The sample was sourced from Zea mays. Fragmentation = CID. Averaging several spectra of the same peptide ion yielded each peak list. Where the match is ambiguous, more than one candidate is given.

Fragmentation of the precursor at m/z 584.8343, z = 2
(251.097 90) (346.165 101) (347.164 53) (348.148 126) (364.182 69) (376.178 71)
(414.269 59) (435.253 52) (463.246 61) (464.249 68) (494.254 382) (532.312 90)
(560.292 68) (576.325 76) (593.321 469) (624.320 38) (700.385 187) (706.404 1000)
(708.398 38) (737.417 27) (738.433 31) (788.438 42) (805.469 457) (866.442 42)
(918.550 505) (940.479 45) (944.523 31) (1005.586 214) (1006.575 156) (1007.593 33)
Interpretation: YSLVLVFEAK
Estimated confidence: near certain
Formula: C57H89N11O15 | Theoretical neutral mass: 1167.6540 Da | Share of listed intensity explained: 85% | Stretches of unproven order: F7-K10
Annotation: 494.254 is y4; 593.321 is y5; 706.404 is y6; 805.469 is y7; 918.550 is y8; 1005.586 is y9; 251.097 is b2; 364.182 is b3; 463.246 is b4; 576.325 is b5; 788.438 is y7-NH3; 346.165 is b3-H2O; 435.253 is a4; 348.148 is internal FEA; 376.178 is internal VFE; 347.164 is b3-H2O M+1; 1006.575 is y9 M+1; 1007.593 is y9 M+2